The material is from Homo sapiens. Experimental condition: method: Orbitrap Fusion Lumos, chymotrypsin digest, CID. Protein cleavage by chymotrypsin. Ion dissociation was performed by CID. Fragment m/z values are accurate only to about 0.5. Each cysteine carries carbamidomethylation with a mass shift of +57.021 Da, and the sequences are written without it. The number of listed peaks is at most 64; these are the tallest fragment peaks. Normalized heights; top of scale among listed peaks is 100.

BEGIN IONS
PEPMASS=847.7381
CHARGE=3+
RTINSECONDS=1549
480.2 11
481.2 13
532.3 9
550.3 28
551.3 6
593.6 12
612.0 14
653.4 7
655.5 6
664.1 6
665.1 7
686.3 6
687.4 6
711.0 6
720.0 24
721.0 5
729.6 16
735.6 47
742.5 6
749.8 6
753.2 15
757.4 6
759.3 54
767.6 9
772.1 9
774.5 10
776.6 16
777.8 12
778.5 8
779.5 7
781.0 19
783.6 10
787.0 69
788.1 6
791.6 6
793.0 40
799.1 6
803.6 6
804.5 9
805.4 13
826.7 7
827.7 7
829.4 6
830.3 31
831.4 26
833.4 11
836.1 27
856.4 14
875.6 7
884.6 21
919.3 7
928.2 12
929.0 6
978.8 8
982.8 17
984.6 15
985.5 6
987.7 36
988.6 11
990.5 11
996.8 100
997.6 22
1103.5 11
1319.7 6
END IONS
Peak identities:
* 532.3 = y5-H2O
* 550.3 = y5
* 551.3 = y5 iso1
* 612.0 = b11(2+)
* 653.4 = b12-H2O(2+)
* 686.3 = b6
* 711.0 = b13-H2O(2+)
* 720.0 = b13(2+) or y13-H2O(2+)
* 735.6 = b20(3+)
* 757.4 = b7
* 759.3 = b21(3+)
* 767.6 = b14-H2O(2+)
* 774.5 = y7
* 776.6 = b14(2+)
* 793.0 = b22(3+)
* 856.4 = b8
* 875.6 = b16-H2O(2+)
* 884.6 = b16(2+)
* 928.2 = b17(2+) or y17(2+)
* 984.6 = b9
* 985.5 = b9 iso1
* 987.7 = b18-H2O(2+)
* 990.5 = y9
* 996.8 = b18(2+)
* 1103.5 = y10
* 1319.7 = y12
Sequences that fit:
1. TRQNGEAVKTHTN(deam)ISESHPN(deam)ATF - fairly confident, 85%
Modifications: deamidation on N13 and deamidation on N20; Elemental formula: C106H165N33O40; Theoretical neutral mass: 2540.1892 Da; Mass error: +1.3 ppm; Matched intensity: 53%; Protein: Immunoglobulin heavy constant mu (IGHM, P01871); Protein's organism: Homo sapiens; Order taken from the database: T1-E6, T10-H11, T12-N13, S15-E16, S17-H18, P19-N20